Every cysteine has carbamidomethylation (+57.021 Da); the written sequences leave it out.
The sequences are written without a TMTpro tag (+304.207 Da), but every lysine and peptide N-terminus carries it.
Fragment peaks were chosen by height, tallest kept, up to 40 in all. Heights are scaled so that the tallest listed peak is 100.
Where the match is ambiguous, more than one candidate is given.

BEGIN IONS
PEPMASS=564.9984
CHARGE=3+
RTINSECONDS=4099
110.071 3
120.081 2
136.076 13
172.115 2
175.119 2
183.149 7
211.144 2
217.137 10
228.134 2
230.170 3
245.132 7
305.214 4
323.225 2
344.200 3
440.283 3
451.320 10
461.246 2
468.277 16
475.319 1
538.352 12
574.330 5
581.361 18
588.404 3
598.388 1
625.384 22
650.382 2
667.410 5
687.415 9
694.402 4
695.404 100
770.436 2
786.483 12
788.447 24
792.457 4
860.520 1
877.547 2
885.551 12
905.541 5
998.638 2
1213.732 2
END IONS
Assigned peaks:
* 136.076 = imm. Y
* 183.149 = internal PL-CO
* 211.144 = internal PL
* 228.134 = internal LN
* 305.214 = intact tag
* 440.283 = a1
* 451.320 = y1
* 468.277 = b1
* 538.352 = y2
* 581.361 = b2
* 625.384 = y3
* 667.410 = a3
* 695.404 = b3
* 770.436 = y4-H2O
* 788.447 = y4
* 792.457 = b4
* 877.547 = a5
* 905.541 = b5
Rank 1: YLNPLYSSK
Assignment confidence: confident, 99%
Mods: only the fixed ones
Formula: C67[13C]14H127N13[15N]4O21
Organism: Rattus norvegicus
Observed mass: 1691.973 Da
Order not fixed by the main ion series: none

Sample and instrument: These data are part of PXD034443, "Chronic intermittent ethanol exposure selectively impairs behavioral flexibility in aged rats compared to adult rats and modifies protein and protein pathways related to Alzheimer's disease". Sample organism: Rattus norvegicus. Sample conditions: material: hippocampus; time: young adult (8 weeks old at start); tmt mix: ethanol gavage and water gavage rats; fraction: 19. Digest: trypsin. MS used: Q Exactive HF.